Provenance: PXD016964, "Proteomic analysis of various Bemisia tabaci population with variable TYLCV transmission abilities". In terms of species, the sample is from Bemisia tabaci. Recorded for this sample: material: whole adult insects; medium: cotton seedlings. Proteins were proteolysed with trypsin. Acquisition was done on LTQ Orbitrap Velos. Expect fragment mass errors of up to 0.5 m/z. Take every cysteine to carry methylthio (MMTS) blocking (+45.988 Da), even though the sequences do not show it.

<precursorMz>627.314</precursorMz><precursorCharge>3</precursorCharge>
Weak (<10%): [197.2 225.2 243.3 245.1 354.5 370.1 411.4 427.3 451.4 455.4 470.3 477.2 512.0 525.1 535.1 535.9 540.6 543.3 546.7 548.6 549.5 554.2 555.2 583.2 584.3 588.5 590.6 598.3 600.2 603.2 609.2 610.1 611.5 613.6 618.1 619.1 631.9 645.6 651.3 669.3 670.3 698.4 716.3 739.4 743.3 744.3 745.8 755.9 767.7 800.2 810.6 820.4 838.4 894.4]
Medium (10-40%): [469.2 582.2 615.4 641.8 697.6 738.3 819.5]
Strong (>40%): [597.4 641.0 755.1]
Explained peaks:
* 738.3 = y6
* 597.4 = y11++
* 641.0 = y12++
* 697.6 = y13++
* 755.1 = y14++
* 819.5 = y15++
* 225.2 = b2-H2O
* 469.2 = b4-H2O
* 582.2 = b5-H2O
* 669.3 = b6-H2O
* 470.3 = b4-H2O M+1
* 583.2 = b5-H2O M+1
* 670.3 = b6-H2O M+1
* 739.4 = y6 M+1
Shortlist:
1) EIEDLSPTTGVPEEHVK [near certain]
Modified residues: none
Formula: C81H130N20O31
Theoretical neutral mass: 1878.9211 Da
Matched intensity: 66%
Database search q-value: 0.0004
Protein: NADH dehydrogenase [ubiquinone] iron-sulfur protein 4, mitochondrial (BEMITA_LOCUS2985, A0A9P0A5F4)
Position in protein: 67-83
Protein's organism: Bemisia tabaci
Measured neutral mass: 1878.920 Da
Stretches of unproven order: E1-I2, P7-V11, P12-K17